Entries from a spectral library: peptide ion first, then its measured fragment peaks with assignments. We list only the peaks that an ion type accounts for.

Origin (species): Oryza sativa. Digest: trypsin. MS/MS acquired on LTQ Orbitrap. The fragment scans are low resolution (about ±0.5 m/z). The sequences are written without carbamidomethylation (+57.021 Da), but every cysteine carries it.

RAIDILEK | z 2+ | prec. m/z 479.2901
147.1 <7> y1
258.2 <17> y2-H2O
276.2 <10> y2
341.3 <3> b3
389.4 <6> y3
456.2 <100> b4
457.3 <13> b4 isotope
470.2 <6> precursor-H2O²⁺
502.2 <48> y4
503.2 <12> y4 isotope
569.3 <25> b5
570.4 <7> b5 isotope
682.4 <60> b6
683.4 <15> b6 isotope
784.5 <2> y7-NH3
811.4 <63> b7
812.5 <21> b7 isotope
Confidence: 99%

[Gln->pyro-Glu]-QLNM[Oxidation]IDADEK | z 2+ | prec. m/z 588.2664
258.2 <5> y2-H2O
276.1 <18> y2
339.2 <9> b3
391.2 <18> y3
462.3 <28> y4
476.3 <44> y8²⁺
486.2 <91> b4
559.2 <7> y5-H2O
577.3 <100> y5
579.3 <24> precursor-H2O²⁺
599.1 <19> b5
690.6 <42> y6
714.2 <33> b6
785.2 <26> b7
837.4 <13> y7
Confidence: 99%